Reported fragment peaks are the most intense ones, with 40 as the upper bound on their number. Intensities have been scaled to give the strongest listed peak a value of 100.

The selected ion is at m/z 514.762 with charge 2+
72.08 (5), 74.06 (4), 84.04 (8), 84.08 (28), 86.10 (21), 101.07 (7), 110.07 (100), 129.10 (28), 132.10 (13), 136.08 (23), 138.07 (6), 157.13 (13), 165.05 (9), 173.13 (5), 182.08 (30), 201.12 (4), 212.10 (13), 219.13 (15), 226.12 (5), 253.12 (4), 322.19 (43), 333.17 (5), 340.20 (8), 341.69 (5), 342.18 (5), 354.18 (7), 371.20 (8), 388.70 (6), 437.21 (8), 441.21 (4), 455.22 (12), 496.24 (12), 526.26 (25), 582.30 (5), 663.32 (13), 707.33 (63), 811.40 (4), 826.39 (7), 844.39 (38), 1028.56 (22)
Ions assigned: 182.08 -> y1 +Y; 253.12 -> y2 +A; 496.24 -> y4 +KD; 707.33 -> y6 +PN; 844.39 -> y7 +H; 322.19 -> b3 +ALH; 388.70 -> b7++; 826.39 -> y7-H2O; 157.13 -> a2; 212.10 -> internal PN; 340.20 -> internal PNK; 455.22 -> internal PNKD; 526.26 -> internal PNKDA; 84.08 -> immonium K-NH3; 86.10 -> immonium L/I; 110.07 -> immonium H; 136.08 -> immonium Y
Candidate sequences:
* ALHPNKDAY [0.99]
Cleavages seen: 5 of 8
Residues the ladder does not order: A1-L2, P4-N5, K6-D7

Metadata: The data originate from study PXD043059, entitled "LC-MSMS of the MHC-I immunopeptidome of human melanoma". The sample was sourced from Homo sapiens. Experimental condition: extract: MHC class I immunoprecipitated peptides. Which protease was used? None; the peptides were measured undigested. These spectra were measured on orbitrap.